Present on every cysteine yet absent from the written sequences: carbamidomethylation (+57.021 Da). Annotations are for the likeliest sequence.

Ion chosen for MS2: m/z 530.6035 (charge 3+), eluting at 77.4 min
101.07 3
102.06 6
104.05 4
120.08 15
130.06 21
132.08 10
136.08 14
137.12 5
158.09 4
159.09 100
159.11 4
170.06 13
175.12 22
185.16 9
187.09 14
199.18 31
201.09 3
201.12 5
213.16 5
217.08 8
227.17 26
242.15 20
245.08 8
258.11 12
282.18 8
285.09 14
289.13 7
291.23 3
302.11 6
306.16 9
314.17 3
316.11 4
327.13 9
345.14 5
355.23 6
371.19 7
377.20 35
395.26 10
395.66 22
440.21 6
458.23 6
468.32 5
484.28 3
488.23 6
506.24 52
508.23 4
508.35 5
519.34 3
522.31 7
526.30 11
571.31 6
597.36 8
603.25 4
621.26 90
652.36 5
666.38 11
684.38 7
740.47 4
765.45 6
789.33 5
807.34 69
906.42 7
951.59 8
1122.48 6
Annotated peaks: 175.12 -> y1 +R, 306.16 -> y2 +M, 377.20 -> y3 +A, 506.24 -> y4 +E, 621.26 -> y5 +D, 807.34 -> y6 +W, 906.42 -> y7 +V, 1122.48 -> y9 +ES, 227.17 -> b2 +LL, 468.32 -> b4 +IQ, 597.36 -> b5 +E, 684.38 -> b6 +S, 158.09 -> y1-NH3, 289.13 -> y2-NH3, 488.23 -> y4-H2O, 603.25 -> y5-H2O, 789.33 -> y6-H2O, 395.66 -> y6-NH3^2, 666.38 -> b6-H2O, 765.45 -> b7-H2O, 199.18 -> a2, 201.09 -> internal EA, 217.08 -> internal ES, 242.15 -> internal IQ, 245.08 -> internal DE, 258.11 -> internal QE, 302.11 -> internal WD, 316.11 -> internal DEA, 327.13 -> internal QES-H2O, 345.14 -> internal QES, 355.23 -> internal LIQ, 371.19 -> internal IQE, 484.28 -> internal LIQE, 101.07 -> Imm-Q, 102.06 -> Imm-E, 104.05 -> Imm-M, 159.09 -> Imm-W
Matches:
1) LLIQESVWDEAMR [almost certain, 99%]
Theoretical neutral mass: 1588.7919 Da | Cleavages seen: 10 of 12 | Protein's organism: Homo sapiens | Measured neutral mass: 1588.789 Da

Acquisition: The specimen is from Homo sapiens. Sample details: extract: whole proteome; method: triplex SILAC (light/medium/heavy), basic reversed-phase fractionation, Q Exactive; silac mix: light lenalidomide 1 uM, medium lenalidomide 10 uM, heavy DMSO; fraction: 10. Enzyme: trypsin. Method used for fragmentation: HCD.